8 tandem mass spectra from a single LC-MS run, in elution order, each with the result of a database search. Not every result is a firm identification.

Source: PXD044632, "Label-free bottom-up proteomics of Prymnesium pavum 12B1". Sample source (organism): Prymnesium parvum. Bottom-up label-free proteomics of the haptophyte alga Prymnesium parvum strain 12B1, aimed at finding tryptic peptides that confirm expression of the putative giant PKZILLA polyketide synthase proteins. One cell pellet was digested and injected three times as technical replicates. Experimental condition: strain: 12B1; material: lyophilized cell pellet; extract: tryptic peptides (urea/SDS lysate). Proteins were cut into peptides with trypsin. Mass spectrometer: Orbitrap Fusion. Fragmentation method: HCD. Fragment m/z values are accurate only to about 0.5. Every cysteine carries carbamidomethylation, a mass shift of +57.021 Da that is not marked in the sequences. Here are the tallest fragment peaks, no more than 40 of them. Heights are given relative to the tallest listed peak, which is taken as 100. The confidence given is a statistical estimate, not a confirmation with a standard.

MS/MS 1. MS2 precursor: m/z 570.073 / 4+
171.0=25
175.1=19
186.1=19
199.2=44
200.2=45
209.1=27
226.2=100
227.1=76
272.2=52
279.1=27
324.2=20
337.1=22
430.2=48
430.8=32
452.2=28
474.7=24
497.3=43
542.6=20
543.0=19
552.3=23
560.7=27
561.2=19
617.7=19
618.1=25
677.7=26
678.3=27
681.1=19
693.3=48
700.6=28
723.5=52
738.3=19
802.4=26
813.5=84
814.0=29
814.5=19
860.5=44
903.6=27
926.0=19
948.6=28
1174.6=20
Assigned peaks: 175.1 y1 +R, 272.2 y2 +P, 497.3 y4 +PK, 723.5 y6 +PE, 948.6 y8 +PK, 1174.6 y10 +PE, 700.6 y12^2 +PK, 813.5 y14^2 +PE, 926.0 y16^2 +PK, 618.1 y16^3, 693.3 y18^3 +PE, 200.2 b2 +AK, 552.3 b10^2, 279.1 b3-18, 860.5 b8-17, 542.6 y14^3 or b10-18^2
ID: AKPEPKPEPKPEPKPEPKPR picked at isotope +1
Probability: 99%

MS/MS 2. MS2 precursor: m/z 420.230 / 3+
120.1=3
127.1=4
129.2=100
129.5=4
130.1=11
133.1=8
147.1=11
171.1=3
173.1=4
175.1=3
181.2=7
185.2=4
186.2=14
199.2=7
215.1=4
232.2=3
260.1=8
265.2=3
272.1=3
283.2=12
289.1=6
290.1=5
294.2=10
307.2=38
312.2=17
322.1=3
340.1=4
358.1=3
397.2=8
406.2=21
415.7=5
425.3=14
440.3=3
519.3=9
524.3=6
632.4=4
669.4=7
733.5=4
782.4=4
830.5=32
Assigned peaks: 147.1 y1 +K, 307.2 y2 +C, 406.2 y3 +V, 519.3 y4 +I, 260.1 y4^2, 632.4 y5 +L, 733.5 y6 +T, 830.5 y7 +P, 415.7 y7^2, 215.1 b5^2, 289.1 y2-18, 283.2 b4-18, 129.2 b2 or y1-18
ID: AGN[+0.9840]GKPTLIVCK
Probability: 80%
Not ruled out: none of these 20%

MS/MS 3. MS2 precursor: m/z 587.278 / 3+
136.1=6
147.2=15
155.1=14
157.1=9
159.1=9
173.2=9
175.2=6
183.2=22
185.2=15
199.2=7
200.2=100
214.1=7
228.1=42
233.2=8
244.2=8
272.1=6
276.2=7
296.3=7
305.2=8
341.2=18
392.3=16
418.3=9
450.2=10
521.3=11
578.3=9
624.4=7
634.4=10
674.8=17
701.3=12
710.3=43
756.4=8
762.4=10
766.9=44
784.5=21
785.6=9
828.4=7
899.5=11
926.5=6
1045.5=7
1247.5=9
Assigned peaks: 147.2 y1 +K, 305.2 y3 +GT, 392.3 y4 +S, 521.3 y5 +E, 634.4 y6 +I, 1247.5 y13, 624.4 y13^2, 674.8 y14^2 +T, 710.3 y15^2 +A, 766.9 y16^2 +I, 228.1 b2 +NL, 341.2 b3 +I, 701.3 y15-18^2, 200.2 a2
ID: NLIATSDSGSSAIESGTK with a sodium ion in place of a proton (+21.982 Da) (unlocalised)
Probability: 90%

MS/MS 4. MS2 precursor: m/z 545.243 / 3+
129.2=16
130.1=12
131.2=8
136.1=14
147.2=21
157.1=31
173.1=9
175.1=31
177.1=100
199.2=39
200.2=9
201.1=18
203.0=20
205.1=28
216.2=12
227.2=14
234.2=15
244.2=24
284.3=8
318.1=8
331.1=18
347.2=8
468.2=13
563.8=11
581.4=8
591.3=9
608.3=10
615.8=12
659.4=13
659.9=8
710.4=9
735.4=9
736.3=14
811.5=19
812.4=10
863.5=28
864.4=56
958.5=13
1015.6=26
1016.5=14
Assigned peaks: nothing assigned
ID: not identified

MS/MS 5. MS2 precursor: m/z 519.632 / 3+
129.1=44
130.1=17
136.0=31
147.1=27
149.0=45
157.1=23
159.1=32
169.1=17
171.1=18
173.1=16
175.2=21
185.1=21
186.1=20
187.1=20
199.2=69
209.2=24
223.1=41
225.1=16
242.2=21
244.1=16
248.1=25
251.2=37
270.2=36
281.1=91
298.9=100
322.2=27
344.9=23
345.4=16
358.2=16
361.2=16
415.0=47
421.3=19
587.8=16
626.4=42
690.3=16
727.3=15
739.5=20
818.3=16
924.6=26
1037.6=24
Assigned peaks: 147.1 y1 +K, 248.1 y2 +T, 361.2 y3 +L, 626.4 y6 +GAH, 739.5 y7 +L, 924.6 y9 +GQ, 1037.6 y10 +L, 587.8 y11^2 +H, 199.2 b2 +[+27.9949]-VA, 270.2 b3 +A, 690.3 b7, 129.1 y1-18, 171.1 a2, 242.2 a3
ID: [+27.9949]-VAALHLGQLGAHLTK
Probability: 85%
Not ruled out: none of these 15%

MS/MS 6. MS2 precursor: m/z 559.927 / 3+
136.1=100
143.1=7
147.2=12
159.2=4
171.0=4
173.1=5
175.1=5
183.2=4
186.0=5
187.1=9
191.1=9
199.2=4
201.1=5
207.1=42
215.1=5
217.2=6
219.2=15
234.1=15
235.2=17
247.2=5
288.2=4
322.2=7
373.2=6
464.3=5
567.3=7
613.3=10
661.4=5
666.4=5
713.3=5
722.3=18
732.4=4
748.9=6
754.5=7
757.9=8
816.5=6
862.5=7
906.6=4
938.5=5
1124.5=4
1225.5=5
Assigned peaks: 147.2 y1 +K, 234.1 y2 +S, 754.5 y7, 938.5 y9 +AI, 1124.5 y11 +AD, 1225.5 y12 +T, 613.3 y12^2, 235.2 b2 +YA, 322.2 b3 +S, 288.2 y3-17, 666.4 y6-17, 748.9 y15-18^2, 207.1 a2, 722.3 y14^2 or b7-18, 136.1 immonium Y
ID: YASMTADAIANELASK with a sodium ion in place of a proton (+21.982 Da); the site is not settled
Probability: 90%

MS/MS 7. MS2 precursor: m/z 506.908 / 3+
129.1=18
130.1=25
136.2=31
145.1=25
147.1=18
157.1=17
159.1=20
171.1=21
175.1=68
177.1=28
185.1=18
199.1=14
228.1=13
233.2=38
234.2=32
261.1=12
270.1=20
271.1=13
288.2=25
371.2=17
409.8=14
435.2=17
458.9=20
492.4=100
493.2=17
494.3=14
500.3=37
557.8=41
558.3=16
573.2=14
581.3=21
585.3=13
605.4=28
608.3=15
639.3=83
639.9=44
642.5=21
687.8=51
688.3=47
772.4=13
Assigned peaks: 175.1 y1 +R, 288.2 y2 +L, 435.2 y3 +F, 492.4 y4 +G, 605.4 y5 +I, 557.8 y10^2, 639.3 y11^2 +Y, 687.8 y12^2 +P, 145.1 b2 +GS, 772.4 b7, 157.1 y1-18, 136.2 immonium Y, 493.2 y4 M+1
ID: GSPYDTEAAIGFLR plus a sodium ion in place of a proton (+21.982 Da), site not determined
Probability: 90%

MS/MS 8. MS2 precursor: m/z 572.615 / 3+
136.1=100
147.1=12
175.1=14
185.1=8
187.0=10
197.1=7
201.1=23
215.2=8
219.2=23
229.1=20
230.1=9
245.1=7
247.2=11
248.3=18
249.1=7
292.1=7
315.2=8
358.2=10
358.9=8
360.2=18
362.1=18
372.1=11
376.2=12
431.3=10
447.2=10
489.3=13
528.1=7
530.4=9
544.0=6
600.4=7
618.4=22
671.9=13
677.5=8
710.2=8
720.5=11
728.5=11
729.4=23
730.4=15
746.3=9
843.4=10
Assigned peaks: 147.1 y1 +K, 248.3 y2 +T, 376.2 y3 +Q, 489.3 y4 +I, 245.1 y4^2, 618.4 y5 +E, 746.3 y6 +Q, 677.5 y11^2, 247.2 b2 +FV, 362.1 b3 +D, 358.2 y3-18, 600.4 y5-18, 728.5 y6-18, 729.4 y6-17, 229.1 b2-18, 219.2 a2, 136.1 immonium Y
ID: FVDLMAEYQEIQTK picked at isotope +1
Probability: 99%